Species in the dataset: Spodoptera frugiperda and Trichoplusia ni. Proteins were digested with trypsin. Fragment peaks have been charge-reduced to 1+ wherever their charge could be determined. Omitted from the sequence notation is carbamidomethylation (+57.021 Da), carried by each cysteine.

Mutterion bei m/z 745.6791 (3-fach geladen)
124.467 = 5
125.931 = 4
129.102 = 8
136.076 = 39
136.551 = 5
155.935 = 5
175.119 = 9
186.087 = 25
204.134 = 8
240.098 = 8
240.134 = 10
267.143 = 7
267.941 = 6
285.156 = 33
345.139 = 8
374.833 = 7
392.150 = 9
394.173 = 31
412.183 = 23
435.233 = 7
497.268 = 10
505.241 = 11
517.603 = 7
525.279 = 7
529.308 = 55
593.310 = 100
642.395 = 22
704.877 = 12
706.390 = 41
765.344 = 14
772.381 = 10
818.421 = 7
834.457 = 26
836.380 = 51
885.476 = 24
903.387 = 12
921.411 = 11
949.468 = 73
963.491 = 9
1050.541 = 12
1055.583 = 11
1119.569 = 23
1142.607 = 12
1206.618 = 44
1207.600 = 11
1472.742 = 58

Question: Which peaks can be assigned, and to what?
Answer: y1+ = 175.119, y3+ = 435.233, y5+ = 593.310, y6+ = 706.390, y7+ = 834.457, y8+ = 963.491, y9+ = 1050.541, b4+ = 392.150, b5+ = 505.241, b9+ = 921.411, y5-CH4SO+ = 529.308, y6-CH4SO+ = 642.395, b9-H2O+ = 903.387, GNI internal = 285.156, SEQ internal = 345.139, imm. Y = 136.076

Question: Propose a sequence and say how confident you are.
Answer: YGGNITEGEYTSEQIGTM[Oxidation]LR
Match probability: 99%

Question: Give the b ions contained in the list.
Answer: b4, b5 and b9.

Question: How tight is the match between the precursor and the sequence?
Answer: Using the theoretical m/z of 745.6793, one obtains an error of -0.3 ppm.